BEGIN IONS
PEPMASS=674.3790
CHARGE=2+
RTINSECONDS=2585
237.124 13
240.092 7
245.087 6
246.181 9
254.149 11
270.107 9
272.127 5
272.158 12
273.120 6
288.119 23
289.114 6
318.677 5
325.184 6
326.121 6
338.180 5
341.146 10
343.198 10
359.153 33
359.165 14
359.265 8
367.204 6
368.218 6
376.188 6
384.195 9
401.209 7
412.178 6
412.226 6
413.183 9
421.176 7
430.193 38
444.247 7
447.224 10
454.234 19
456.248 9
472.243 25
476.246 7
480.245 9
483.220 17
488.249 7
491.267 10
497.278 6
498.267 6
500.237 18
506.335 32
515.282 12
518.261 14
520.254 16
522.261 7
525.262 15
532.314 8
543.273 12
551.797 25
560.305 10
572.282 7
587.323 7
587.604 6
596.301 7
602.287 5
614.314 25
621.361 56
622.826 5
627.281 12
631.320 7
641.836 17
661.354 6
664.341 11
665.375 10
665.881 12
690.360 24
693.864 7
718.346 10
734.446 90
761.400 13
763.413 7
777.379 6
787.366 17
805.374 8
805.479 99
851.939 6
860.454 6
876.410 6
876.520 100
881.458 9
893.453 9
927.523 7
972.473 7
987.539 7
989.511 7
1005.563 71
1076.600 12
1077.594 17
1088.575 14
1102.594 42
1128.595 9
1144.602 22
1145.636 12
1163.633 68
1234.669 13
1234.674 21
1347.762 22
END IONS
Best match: LASAEAALDFIVK
Confidence: 99%
Modifications: none
Elemental formula: C62H102N14O19
Mass error: -0.8 ppm
Matched intensity: 52%
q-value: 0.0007
Protein match: Enolase (eno, B8GW68)
Position in protein: 212-224
Protein's organism: Caulobacter vibrioides
Stretches of unproven order: V12-K13
Annotation:
y8: 876.520
y7: 805.479
y6: 734.446
y9: 1005.563
y11: 1163.633
y5: 621.361
y4: 506.335
b7: 614.314
b5: 472.243
internal SAE: 288.119
prec: 1347.762
b5-H2O: 454.234
b6-H2O: 525.262
y12: 1234.669
prec-H2O++ isotope: 665.881
b6: 543.273
y10: 1076.600
a6: 515.282
b3: 272.158
b3-H2O: 254.149
b4: 343.198
internal ALDF: 447.224
prec-H2O++: 665.375
y2: 246.181
internal SAE-H2O: 270.107
y3: 359.265
b7-H2O: 596.301
a5: 444.247
internal LDF: 376.188
b4-H2O: 325.184
internal AEA: 272.127

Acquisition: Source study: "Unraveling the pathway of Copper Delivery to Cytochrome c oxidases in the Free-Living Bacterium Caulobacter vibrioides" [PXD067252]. The sample derives from Caulobacter vibrioides NA1000. Sample conditions: strain: NA1000; material: whole cells. Cleaved with trypsin. Mass spectrometer used: timsTOF Pro.